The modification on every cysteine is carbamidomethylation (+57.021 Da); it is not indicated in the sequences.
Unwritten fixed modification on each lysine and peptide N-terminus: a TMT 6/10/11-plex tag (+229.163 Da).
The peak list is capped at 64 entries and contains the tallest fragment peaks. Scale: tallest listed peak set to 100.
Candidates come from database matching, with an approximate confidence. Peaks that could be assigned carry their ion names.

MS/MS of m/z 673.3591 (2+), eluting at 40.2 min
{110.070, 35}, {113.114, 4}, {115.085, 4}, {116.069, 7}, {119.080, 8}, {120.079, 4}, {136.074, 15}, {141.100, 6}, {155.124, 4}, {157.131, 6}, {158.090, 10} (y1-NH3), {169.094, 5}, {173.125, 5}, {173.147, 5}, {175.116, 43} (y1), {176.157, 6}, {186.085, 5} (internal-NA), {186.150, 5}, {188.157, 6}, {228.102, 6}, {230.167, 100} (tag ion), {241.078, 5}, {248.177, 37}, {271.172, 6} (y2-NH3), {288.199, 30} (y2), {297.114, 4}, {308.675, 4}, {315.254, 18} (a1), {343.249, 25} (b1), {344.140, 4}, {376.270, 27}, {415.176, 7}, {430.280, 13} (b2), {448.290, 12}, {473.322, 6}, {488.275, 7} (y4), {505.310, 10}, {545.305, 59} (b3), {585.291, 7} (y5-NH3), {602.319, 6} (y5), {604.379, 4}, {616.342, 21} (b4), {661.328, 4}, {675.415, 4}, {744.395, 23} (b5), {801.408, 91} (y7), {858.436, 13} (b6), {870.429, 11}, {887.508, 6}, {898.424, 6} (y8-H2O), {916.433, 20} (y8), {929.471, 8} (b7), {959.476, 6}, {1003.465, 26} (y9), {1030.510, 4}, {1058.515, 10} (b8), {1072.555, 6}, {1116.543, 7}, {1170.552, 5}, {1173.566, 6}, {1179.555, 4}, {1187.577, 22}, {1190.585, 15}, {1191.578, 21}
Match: ISN(+0.98)AQNAELR
Estimated probability: 99%
PTMs: deamidation on N3 | Formula: C53[13C]4H97N16[15N]O20 | Mass error: -12.2 ppm | Matched intensity: 60% | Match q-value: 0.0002 | Protein: Aminopeptidase B (Rnpep, Q8VCT3) | Residues: 563-572 | Neutral mass: 1344.704 Da

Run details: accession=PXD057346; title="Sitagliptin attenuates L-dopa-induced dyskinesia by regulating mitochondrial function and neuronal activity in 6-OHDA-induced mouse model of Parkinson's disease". The sample derives from Mus musculus. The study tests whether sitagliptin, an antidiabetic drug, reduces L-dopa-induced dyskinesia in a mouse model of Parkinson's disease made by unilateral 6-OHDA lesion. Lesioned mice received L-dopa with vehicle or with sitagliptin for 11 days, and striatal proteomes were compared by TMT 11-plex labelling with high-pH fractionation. The sample: run type: fraction series; material: striatum; mixed conditions: vehicle + L-dopa and sitagliptin + L-dopa; fraction: fraction 01. Enzyme: trypsin. Acquired on Orbitrap Exploris 240 with HCD.